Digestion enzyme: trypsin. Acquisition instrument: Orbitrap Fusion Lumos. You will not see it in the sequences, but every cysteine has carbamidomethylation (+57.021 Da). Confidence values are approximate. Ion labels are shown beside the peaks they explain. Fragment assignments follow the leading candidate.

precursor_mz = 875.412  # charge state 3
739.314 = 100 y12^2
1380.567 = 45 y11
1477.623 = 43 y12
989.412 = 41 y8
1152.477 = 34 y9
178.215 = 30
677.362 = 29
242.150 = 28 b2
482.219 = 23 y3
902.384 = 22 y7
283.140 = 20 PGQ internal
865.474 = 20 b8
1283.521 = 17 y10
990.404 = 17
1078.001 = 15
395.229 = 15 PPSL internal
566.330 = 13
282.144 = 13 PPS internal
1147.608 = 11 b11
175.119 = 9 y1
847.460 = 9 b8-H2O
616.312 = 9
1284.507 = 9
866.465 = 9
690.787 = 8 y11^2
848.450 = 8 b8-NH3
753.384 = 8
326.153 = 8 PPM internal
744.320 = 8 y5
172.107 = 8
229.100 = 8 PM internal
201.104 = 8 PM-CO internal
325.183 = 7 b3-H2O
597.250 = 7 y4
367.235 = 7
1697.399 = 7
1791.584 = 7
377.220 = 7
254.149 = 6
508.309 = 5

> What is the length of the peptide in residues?
It contains 23 residues.

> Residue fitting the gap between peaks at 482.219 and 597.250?
The residue mass of aspartate (D) is 115.027, which matches the gap of 115.031.

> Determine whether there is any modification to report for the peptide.
No, nothing to report.

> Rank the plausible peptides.
LQTQPPSLPGQPPMYSGTFDCFR (confidence 99%)

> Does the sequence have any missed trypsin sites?
Missed cleavages: none.